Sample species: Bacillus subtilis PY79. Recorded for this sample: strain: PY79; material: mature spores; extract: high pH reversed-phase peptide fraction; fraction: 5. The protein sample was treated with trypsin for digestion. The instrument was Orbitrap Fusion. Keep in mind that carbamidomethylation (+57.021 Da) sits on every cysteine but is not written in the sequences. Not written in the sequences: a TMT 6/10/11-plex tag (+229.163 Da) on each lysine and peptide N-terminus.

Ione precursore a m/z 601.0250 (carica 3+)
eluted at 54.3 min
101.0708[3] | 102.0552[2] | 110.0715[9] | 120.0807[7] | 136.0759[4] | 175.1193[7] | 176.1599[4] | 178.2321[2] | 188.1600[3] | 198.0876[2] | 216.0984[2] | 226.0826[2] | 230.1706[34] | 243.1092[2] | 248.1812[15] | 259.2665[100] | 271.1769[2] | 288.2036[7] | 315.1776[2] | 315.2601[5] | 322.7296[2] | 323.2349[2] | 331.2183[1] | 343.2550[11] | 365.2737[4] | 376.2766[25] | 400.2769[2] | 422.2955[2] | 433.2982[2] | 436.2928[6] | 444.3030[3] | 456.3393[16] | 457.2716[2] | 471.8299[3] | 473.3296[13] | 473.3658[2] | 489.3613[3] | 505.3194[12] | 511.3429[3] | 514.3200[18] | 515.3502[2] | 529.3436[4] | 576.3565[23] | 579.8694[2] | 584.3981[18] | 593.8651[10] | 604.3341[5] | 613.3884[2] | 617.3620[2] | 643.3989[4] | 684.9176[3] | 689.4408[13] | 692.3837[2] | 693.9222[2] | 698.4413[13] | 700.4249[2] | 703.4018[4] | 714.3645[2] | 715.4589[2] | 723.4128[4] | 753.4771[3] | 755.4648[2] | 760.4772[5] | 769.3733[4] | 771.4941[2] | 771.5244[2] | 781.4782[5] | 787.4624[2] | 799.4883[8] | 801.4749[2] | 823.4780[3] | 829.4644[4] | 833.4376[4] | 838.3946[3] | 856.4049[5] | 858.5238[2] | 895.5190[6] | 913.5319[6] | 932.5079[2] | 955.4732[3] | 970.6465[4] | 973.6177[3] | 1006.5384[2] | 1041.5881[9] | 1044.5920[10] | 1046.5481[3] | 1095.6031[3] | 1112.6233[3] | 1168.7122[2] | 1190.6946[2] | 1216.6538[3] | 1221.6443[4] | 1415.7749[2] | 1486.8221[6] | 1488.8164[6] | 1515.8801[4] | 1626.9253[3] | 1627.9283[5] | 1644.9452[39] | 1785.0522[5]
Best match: LIQNTNQALAEK [high]
Monoisotopic mass: 1800.0511 Da
Precursor error: +1.2 ppm
Matched intensity: 34%
Source protein: Uncharacterized protein YaaN (yaaN, P37535)
Observed mass: 1800.053 Da
Peak identities:
m/z 101.07: imm(Q)
m/z 102.06: imm(E)
m/z 230.17: intact tag
m/z 315.26: a1
m/z 343.26: b1
m/z 376.28: y1
m/z 456.34: b2
m/z 505.32: y2
m/z 576.36: y3
m/z 584.40: b3
m/z 689.44: y4
m/z 698.44: b4
m/z 760.48: y5
m/z 771.49: a5
m/z 781.48: b5-H2O
m/z 799.49: b5
m/z 895.52: b6-H2O
m/z 913.53: b6
m/z 1041.59: b7
m/z 1095.60: b8-NH3
m/z 1112.62: b8